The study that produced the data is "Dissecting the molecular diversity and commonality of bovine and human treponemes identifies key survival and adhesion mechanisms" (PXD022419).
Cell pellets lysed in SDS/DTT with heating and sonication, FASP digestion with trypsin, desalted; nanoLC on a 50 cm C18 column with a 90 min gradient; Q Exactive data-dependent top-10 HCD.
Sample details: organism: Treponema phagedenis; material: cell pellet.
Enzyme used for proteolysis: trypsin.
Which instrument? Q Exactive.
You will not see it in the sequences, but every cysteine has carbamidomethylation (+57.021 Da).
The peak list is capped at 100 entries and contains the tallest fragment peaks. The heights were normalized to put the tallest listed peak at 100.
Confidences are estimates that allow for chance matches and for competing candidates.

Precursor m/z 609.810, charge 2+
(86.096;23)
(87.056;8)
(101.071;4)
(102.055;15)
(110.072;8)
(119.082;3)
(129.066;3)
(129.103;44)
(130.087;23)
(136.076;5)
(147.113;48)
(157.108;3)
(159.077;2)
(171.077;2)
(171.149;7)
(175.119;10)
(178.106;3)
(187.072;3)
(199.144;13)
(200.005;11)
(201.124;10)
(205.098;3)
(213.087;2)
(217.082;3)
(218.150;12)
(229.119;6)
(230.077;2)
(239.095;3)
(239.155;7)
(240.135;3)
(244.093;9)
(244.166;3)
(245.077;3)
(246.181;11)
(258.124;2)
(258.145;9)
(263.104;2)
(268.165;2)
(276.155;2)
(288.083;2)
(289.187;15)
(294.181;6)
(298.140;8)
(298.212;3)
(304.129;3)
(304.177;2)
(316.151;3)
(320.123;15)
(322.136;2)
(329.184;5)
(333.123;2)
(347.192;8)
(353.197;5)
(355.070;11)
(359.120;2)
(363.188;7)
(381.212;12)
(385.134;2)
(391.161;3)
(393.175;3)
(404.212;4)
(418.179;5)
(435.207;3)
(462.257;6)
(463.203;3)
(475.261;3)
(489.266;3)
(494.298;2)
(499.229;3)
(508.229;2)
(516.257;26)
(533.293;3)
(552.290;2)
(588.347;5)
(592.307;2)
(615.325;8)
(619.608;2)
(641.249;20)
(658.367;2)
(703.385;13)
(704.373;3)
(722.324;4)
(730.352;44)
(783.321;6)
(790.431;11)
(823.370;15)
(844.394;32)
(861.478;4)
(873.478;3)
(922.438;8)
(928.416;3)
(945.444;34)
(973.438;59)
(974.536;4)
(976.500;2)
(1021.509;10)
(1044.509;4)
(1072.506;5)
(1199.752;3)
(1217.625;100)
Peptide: RFPDVDNEVK [high]
Modified residues: none
Elemental formula: C53H83N15O18
Theoretical neutral mass: 1217.6041 Da
Intensity explained: 40%
Backbone bonds with an ion: 7 of 9
Source protein: Ribose/galactose/methyl galactoside import ATP-binding protein (mglA, A0A0B7GQP1)
Location: 245-254
Precursor neutral mass: 1217.605 Da
Fragment annotation:
147.11  y1
246.18  y2
489.27  y4
304.18  b2
516.26  b4
615.33  b5
730.35  b6
844.39  b7
973.44  b8
1072.51  b9
129.10  y1-18
130.09  y1-17
1044.51  y9-18
499.23  b4-17
945.44  a8
87.06  immonium N
102.06  immonium E
Probably co-isolated: AGDDASGLAVSEK (2+), giving b2 129.07, b3 244.09, y2 276.16, b4 359.12, y3 363.19, y4 462.26, y5 533.29, y8 790.43, y10 976.50